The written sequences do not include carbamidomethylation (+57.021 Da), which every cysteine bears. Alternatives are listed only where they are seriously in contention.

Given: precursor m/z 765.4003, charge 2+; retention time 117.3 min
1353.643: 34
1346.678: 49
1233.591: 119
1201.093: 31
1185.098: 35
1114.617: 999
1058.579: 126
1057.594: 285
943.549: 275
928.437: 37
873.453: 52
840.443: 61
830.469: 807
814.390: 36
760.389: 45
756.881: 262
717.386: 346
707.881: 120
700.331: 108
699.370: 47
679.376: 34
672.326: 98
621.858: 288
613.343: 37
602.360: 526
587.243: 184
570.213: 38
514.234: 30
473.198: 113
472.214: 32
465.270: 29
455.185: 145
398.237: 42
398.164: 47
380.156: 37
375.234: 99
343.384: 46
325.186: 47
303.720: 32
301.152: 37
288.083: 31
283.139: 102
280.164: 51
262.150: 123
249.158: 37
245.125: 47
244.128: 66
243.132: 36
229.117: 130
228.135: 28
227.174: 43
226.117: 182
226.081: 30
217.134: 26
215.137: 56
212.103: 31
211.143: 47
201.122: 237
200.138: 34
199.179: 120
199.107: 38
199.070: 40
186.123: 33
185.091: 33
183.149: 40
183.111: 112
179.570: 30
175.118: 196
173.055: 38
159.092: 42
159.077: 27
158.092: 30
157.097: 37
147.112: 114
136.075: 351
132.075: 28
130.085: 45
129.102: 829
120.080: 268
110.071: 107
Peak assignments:
175.118: y1
262.150: y2
375.234: y3
602.360: y5
717.386: y6
830.469: y7
943.549: y8
1057.594: y9
1114.617: y10
621.858: y11++
679.376: y12++
707.881: y13++
173.055: b2
288.083: b3
473.198: b5
587.243: b6
700.331: b7
928.437: b9
158.092: y1-NH3
245.125: y2-NH3
699.370: y6-H2O
613.343: y11-NH3++
398.164: b4-H2O
455.185: b5-H2O
570.213: b6-NH3
672.326: a7
756.881: parent-NH3++
183.111: internal-LS-H2O
186.123: internal-KG
199.179: internal-IL-CO
200.138: internal-NI-CO
201.122: internal-LS
227.174: internal-IL
228.135: internal-NI
229.117: internal-LD
244.128: internal-DK
301.152: internal-GDK
398.237: internal-GNIL
First choice: DGDKGNILDNLLSR (0.99)
Monoisotopic mass: 1528.7845 Da; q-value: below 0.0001; Residues the ladder does not order: N10-L11

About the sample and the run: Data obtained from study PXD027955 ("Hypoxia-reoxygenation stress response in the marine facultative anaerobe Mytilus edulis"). The origin of the sample is Mytilus edulis. Sample conditions: material: digestive gland mitochondria; extract: phosphoprotein enrichment; treatment: normoxic control. The sample was digested using trypsin. The mass spectrometer used for acquisition was Q Exactive.